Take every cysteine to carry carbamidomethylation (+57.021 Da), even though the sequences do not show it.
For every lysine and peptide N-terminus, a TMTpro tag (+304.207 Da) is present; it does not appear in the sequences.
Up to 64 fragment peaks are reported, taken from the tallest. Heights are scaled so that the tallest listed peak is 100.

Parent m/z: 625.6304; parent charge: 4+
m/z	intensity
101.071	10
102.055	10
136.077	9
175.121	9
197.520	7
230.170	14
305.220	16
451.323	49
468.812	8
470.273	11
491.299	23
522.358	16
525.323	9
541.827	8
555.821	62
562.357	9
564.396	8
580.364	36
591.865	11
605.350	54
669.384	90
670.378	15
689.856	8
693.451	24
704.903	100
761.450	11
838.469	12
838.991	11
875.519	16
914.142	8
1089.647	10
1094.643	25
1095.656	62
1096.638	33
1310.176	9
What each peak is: 451.323 -> y1, 580.364 -> y2, 693.451 -> y3, 491.299 -> b3^2, 555.821 -> b4^2, 605.350 -> b5^2, 669.384 -> b6^2, 704.903 -> b7^2, 761.450 -> b8^2, 562.357 -> y2-H2O, 101.071 -> imm Q, 102.055 -> imm E
Likeliest peptide: KEDEVQAIATLIEK [almost certain]
Modified residues: only the fixed ones
Formula: C93[13C]21H194N20[15N]6O34
Monoisotopic mass: 2498.4777 Da
Precursor mass error: +5.9 ppm
Backbone bonds with an ion: 9 of 13
Protein match: Coiled-coil domain-containing protein 43 (Ccdc43, Q9CR29)
Residues: 94-107
Order not fixed by the main ion series: K1-D3, A9-L11

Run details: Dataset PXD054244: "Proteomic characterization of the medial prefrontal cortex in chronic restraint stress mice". Species: Mus musculus. Digested with trypsin. The instrument used was Orbitrap Fusion Lumos.